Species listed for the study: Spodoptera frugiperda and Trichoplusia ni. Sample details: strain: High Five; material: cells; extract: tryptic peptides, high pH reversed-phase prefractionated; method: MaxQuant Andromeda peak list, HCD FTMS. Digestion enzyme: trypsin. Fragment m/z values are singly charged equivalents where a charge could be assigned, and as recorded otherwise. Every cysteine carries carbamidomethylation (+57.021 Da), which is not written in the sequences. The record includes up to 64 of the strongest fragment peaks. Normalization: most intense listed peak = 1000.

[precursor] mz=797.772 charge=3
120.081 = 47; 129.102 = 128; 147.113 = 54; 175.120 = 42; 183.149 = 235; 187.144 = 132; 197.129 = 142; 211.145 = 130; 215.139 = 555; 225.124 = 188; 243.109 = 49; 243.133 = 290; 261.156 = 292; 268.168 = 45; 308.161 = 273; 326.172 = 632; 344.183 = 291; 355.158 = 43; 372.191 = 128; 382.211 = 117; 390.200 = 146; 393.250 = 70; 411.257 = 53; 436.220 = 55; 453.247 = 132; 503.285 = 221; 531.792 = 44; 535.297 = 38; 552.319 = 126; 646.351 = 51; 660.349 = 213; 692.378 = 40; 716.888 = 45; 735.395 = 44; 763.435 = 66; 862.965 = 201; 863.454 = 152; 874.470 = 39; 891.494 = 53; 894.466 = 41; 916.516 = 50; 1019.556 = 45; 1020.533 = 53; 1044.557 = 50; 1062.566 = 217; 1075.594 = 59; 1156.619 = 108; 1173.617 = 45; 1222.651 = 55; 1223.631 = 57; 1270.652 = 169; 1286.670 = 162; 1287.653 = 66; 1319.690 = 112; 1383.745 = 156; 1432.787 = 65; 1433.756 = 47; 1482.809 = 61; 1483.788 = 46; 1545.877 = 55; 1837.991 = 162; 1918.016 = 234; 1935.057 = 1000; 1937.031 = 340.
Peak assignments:
m/z 1935.057: y17
m/z 326.172: b3-H2O
m/z 215.139: a2
m/z 261.156: y2
m/z 344.183: b3
m/z 243.133: b2
m/z 183.149: LP-CO internal
m/z 1918.016: y17-NH3
m/z 503.285: y4
m/z 862.965: y15++
m/z 225.124: b2-H2O
m/z 1270.652: y10
m/z 1837.991: y16
m/z 1383.745: y11
m/z 390.200: y3
m/z 453.247: PLGNA internal
m/z 211.145: LP internal
m/z 129.102: y1-H2O
m/z 372.191: y3-H2O
m/z 552.319: PLGNAV internal
m/z 382.211: PLGN internal
m/z 1156.619: y9
m/z 763.435: y6
m/z 1482.809: y12
m/z 147.113: y1
m/z 891.494: y7
m/z 243.109: GNA internal
m/z 120.081: imm F
m/z 1483.788: b14-NH3
m/z 268.168: PLG internal
m/z 1019.556: y8
m/z 692.378: y11++
m/z 874.470: y7-NH3
Match: ELTLPLGNAVINHQQFILENK, probability 0.99
Modified residues: none
Chemical formula: C108H175N29O32
Cleavages seen: 16 of 20
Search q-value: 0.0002
Source protein: Uncharacterized protein LOC113503664 (LOC113503664, A0A7E5WL72)
Precursor neutral mass: 2390.294 Da